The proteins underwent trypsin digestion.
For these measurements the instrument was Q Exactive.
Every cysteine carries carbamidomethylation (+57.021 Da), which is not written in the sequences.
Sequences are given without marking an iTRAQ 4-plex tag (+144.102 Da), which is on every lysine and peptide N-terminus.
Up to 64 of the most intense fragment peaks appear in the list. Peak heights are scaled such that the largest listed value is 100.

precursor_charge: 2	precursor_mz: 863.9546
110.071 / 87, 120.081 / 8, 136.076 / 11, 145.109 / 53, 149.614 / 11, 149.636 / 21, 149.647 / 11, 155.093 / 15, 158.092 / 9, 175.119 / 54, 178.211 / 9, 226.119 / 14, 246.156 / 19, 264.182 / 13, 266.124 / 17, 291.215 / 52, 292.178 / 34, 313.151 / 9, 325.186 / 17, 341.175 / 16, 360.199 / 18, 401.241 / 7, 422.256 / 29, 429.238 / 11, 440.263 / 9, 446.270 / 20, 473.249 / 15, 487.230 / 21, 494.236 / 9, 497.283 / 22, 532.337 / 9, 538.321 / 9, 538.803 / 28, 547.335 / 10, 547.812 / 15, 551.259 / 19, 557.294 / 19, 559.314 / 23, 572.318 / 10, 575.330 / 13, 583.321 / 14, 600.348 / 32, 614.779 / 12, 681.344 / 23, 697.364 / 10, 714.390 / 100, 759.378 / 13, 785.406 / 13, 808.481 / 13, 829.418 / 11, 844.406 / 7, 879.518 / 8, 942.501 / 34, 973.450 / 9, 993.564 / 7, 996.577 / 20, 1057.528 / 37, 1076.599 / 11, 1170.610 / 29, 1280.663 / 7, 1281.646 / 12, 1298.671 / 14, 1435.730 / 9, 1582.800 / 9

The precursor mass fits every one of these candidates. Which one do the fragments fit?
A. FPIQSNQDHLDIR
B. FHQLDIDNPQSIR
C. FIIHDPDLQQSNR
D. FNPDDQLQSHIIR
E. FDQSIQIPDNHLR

B fits best.

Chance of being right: 99%
Annotation: 110.071 imm H, 120.081 imm F, 145.109 cleaved tag, 158.092 y1-NH3, 175.119 y1, 226.119 internal PQ, 264.182 a1, 266.124 internal HQ, 292.178 b1, 313.151 internal PQS, 401.241 a2, 429.238 b2, 494.236 internal HQLD, 557.294 b3, 583.321 y5-NH3, 600.348 y5, 697.364 y6-NH3, 714.390 y6, 785.406 b5, 829.418 y7, 942.501 y8, 1057.528 y9, 1170.610 y10, 1280.663 y11-H2O, 1281.646 y11-NH3, 1298.671 y11, 1435.730 y12